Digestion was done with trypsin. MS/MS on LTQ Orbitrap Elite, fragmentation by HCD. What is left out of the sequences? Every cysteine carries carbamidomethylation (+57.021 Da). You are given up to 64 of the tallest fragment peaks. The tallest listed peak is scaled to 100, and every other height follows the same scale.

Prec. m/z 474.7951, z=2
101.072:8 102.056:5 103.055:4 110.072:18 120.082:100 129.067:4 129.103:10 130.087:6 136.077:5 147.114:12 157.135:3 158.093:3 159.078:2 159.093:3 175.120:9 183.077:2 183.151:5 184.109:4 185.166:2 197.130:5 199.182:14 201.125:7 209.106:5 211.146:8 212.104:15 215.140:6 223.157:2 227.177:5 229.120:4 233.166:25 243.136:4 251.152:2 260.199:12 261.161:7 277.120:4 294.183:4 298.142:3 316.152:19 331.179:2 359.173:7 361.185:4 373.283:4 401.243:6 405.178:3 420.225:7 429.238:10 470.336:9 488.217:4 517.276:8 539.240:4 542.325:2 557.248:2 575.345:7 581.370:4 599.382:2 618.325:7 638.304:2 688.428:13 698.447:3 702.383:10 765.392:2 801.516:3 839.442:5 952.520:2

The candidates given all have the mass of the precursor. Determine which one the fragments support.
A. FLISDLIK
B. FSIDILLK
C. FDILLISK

Option A.

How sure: firm
Annotated peaks: y1 = 147.11, y2 = 260.20, y3 = 373.28, y5 = 575.35, y6 = 688.43, y7 = 801.52, b2 = 261.16, y1-18 = 129.10, y1-17 = 130.09, a2 = 233.17, int(ISD-18) = 298.14, int(ISD) = 316.15, int(LISD) = 429.24, imm F = 120.08